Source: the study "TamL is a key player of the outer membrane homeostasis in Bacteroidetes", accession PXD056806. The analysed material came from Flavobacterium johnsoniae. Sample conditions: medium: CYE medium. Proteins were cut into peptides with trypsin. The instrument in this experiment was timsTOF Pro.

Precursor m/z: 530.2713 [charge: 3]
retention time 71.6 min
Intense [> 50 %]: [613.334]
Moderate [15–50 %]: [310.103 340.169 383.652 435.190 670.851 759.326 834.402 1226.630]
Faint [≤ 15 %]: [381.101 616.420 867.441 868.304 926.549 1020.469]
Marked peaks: y(5) (616.42); y(7) (926.55); y(10)(2+) (613.33); y(11)(2+) (670.85)
Peptide candidates:
1) TFDPDSYFLSLKR, 0.90
Error: -0.8 ppm; Intensity explained: 43%; Bond coverage: 4 of 12; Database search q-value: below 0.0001; Protein: AraC-type DNA-binding protein (SAMN05444388_11117, A0A1M5T8I9); Order taken from the database: T1-F2, P4-S6, Y7-F8, L9-R13